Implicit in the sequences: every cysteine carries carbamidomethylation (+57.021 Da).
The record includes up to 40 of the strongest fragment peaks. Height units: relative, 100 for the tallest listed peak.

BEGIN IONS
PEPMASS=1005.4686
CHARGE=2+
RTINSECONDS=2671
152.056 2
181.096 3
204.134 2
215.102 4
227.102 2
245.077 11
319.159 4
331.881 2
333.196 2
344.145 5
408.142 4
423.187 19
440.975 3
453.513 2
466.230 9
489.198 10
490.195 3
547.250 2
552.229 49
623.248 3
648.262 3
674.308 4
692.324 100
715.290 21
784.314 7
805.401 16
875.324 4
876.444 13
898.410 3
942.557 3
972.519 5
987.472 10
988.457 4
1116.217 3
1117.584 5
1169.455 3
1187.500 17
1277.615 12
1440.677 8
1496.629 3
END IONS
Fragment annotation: y2 204.134; y3 319.159; y4 466.230; y6 692.324; y7 805.401; y8 876.444; y10 1117.584; y11 1277.615; y12 1440.677; b2 227.102; y6-H2O 674.308; y9-NH3 987.472; b4-H2O 423.187; b5-H2O 552.229; b6-H2O 715.290; b7-H2O 875.324; b10-H2O 1187.500; int(VD) 215.102; int(DE) 245.077; int(VDE) 344.145; int(DEY) 408.142; int(PEFD) 489.198
Candidate sequences: {"EPVDEYCIQALPEFDGK": "90%"}
Modifications: only the fixed ones
Calculated mass: 2008.9088 Da
Error: +6.9 ppm
Matched intensity: 86%
Bond coverage: 10 of 16
Protein match: Endoplasmin (HSP90B1, P14625)
Position in protein: 570-586

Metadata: Taxon: Homo sapiens. The sample: run type: fraction series; strain: MHCC97H; material: cells; health: hepatocellular carcinoma; method: Q Exactive, data-dependent LC-MS/MS; fraction: fraction 1. Fragmented using HCD.